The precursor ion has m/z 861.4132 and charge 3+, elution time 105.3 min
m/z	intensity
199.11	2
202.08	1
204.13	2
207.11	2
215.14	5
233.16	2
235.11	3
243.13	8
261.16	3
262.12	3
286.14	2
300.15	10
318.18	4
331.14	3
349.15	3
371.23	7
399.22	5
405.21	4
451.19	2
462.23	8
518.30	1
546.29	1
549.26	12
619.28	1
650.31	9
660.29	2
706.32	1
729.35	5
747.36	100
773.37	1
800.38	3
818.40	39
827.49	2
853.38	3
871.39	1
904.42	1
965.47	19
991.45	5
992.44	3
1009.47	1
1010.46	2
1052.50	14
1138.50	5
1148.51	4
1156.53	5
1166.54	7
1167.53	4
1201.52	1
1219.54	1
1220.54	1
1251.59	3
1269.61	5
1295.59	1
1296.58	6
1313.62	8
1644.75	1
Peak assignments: 747.36 [y9], 818.40 [y10], 965.47 [y11], 1052.50 [y12], 549.26 [y7], 300.15 [b3], 650.31 [y8], 1313.62 [y14], 243.13 [b2], 462.23 [y6], 371.23 [a4], 1166.54 [y13], 1296.58 [y14-NH3], 1156.53 [b11], 215.14 [a2], 729.35 [y9-H2O], 991.45 [b10-H2O], 399.22 [b4], 1269.61 [b12], 405.21 [y5], 318.18 [y4], 331.14 [int FNS-H2O], 349.15 [int FNS], 262.12 [int FN], 261.16 [y3], 800.38 [y10-H2O], 235.11 [int FS], 207.11 [int FS-CO], 286.14 [int EGV], 199.11 [int PT], 1010.46 [y21-NH3(2+)], 204.13 [y2], 202.08 [int NS], 1009.47 [b10], 518.30 [a5], 904.42 [b9-H2O], 546.29 [b5], 1295.59 [y14-H2O]
Best candidate: IEGVFSGTMSFLFNSFAPTSGSGGGK
Confidence in the match: 0.99
Mods: none
Theoretical neutral mass: 2581.2159 Da
Share of listed intensity explained: 89%
Bonds covered: 19 of 25
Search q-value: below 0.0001
Protein match: Homoserine dehydrogenase (SMACR_06351, A0A8S8ZYU5)
Position in protein: 174-199
Precursor neutral mass: 2581.218 Da
Order not shown by the fragments: I1-E2, S6-S10, G25-K26

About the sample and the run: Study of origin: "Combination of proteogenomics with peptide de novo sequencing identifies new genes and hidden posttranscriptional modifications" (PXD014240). Sample origin: Sordaria macrospora. The proteins were cleaved with trypsin.